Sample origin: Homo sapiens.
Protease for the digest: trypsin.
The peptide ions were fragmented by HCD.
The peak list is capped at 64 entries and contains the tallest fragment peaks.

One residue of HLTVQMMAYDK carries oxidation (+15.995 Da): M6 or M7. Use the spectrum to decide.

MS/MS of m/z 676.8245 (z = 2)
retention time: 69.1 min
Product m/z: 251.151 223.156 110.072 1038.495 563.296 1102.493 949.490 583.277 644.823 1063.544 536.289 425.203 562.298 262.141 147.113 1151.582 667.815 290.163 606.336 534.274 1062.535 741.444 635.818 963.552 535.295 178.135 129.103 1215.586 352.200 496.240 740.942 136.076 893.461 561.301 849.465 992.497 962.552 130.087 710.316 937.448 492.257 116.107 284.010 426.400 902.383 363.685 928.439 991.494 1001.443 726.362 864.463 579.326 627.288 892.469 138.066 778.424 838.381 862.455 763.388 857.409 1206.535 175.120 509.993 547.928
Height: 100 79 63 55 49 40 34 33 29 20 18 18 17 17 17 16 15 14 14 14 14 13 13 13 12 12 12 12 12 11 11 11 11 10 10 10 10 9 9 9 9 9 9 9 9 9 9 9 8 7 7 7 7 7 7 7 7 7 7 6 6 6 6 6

Site = M6; peptide = HLTVQM[+15.9949]MAYDK. Looking at b6(2+) at 363.685, y5 at 627.288 and b6 at 726.362, the match is with M6, not with M7.

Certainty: very strong
Assignments: y1 (147.113), y2 (262.141), y3 (425.203), y4 (496.240), y5 (627.288), y7 (902.383), y8 (1001.443), y9 (1102.493), y10 (1215.586), b2 (251.151), b3 (352.200), b5 (579.326), b5(2+) (290.163), b6 (726.362), b6(2+) (363.685), b7 (857.409), b8 (928.439), b10 (1206.535), y1-H2O (129.103), y1-NH3 (130.087), y6-CH4SO (710.316), y7-CH4SO (838.381), y8-CH4SO (937.448), y9-CH4SO (1038.495), y10-CH4SO (1151.582), b5-NH3 (562.298), a2 (223.156), precursor-CH4SO(2+) (644.823), precursor-H2O(2+) (667.815), immonium H (110.072), immonium Y (136.076)